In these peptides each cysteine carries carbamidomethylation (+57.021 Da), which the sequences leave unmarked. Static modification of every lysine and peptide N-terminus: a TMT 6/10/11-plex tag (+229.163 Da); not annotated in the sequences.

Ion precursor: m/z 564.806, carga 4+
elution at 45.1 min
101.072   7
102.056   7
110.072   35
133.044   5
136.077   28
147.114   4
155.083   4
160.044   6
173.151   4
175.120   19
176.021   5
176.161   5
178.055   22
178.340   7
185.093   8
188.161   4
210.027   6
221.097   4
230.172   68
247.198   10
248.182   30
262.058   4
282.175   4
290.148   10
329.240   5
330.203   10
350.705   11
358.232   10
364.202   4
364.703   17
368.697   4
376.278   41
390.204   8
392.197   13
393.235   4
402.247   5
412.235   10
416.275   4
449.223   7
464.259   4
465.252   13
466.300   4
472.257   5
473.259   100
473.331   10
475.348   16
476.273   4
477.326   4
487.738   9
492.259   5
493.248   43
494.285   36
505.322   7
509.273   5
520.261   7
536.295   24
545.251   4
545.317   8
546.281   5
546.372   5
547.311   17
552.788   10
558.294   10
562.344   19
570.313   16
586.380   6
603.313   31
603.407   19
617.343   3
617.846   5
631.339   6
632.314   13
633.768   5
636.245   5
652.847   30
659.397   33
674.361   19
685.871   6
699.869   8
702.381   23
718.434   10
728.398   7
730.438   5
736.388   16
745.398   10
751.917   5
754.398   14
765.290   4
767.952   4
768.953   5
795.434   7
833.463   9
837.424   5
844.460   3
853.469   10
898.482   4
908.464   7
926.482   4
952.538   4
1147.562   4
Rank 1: not identified

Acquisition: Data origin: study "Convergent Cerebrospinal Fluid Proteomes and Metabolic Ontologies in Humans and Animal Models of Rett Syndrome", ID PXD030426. Organisms in this study: Homo sapiens and Rattus norvegicus. Enzyme: trypsin. Acquisition: HCD on Orbitrap Fusion Lumos.